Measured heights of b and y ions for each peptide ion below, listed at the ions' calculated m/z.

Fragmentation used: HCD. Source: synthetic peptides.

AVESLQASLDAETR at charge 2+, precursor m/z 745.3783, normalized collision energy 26
171.113	42	b(2)
387.187	15	b(4)
591.273	29	y(5)
628.330	21	b(6)
704.357	29	y(6)
791.389	75	y(7)
862.427	100	y(8)
990.485	92	y(9)
1103.569	24	y(10)
1190.601	48	y(11)

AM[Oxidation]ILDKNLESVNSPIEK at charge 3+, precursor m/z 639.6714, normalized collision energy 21
147.113	11	y(1)
219.080	49	b(2)
276.155	7	y(2)
332.164	29	b(3)
344.187	4	y(6)(2+)
344.689	2	b(6)(2+)
393.721	7	y(7)(2+)
401.710	7	b(7)(2+)
437.237	14	y(8)(2+)
445.248	14	b(4)
458.252	18	b(8)(2+)
486.292	16	y(4)
501.759	8	y(9)(2+)
522.773	54	b(9)(2+)
560.275	8	b(5)
566.289	26	b(10)(2+)
573.324	27	y(5)
615.824	9	b(11)(2+)
672.845	9	b(12)(2+)
679.370	6	y(12)(2+)
687.367	100	y(6)
688.370	39	b(6)
716.361	9	b(13)(2+)
736.883	22	y(13)(2+)
786.436	28	y(7)
793.425	47	y(14)(2+)
802.413	18	b(7)
821.429	4	b(15)(2+)
849.967	99	y(15)(2+)
873.468	79	y(8)
885.951	4	b(16)(2+)
915.497	19	b(8)
1002.510	21	y(9)
1044.539	15	b(9)
1131.571	7	b(10)

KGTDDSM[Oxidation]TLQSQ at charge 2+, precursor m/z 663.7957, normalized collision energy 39
147.076	100	y(1)
234.108	63	y(2)
402.198	10	b(4)
517.225	18	b(5)
604.257	7	b(6)
751.293	7	b(7)
852.340	24	b(8)
965.424	11	b(9)

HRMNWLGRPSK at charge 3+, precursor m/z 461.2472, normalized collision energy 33
147.113	14	y(1)
147.587	6	b(2)(2+)
213.108	2	b(3)(2+)
234.145	3	y(2)
270.129	17	b(4)(2+)
272.664	1	y(5)(2+)
294.167	9	b(2)
329.206	4	y(6)(2+)
331.198	9	y(3)
363.169	34	b(5)(2+)
419.711	7	b(6)(2+)
422.245	2	y(7)(2+)
425.208	3	b(3)
448.221	1	b(7)(2+)
487.299	2	y(4)
539.251	39	b(4)
544.320	100	y(5)
544.787	1	y(9)(2+)
574.798	1	b(9)(2+)
618.314	7	b(10)(2+)
622.838	13	y(10)(2+)
657.404	35	y(6)
725.330	24	b(5)
838.414	1	b(6)
843.484	4	y(7)
895.436	1	b(7)
957.526	2	y(8)
1088.567	1	y(9)

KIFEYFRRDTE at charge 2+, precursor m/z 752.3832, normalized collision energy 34
148.060	4	y(1)
242.186	12	b(2)
249.108	2	y(2)
389.255	6	b(3)
412.206	1	y(6)(2+)
493.738	18	y(7)(2+)
518.297	6	b(4)
520.236	9	y(4)
558.259	5	y(8)(2+)
570.819	11	b(8)(2+)
628.333	100	b(9)(2+)
631.794	20	y(9)(2+)
676.337	2	y(5)
678.857	10	b(10)(2+)
984.530	2	b(7)
986.469	6	y(7)
1115.512	2	y(8)
1262.580	5	y(9)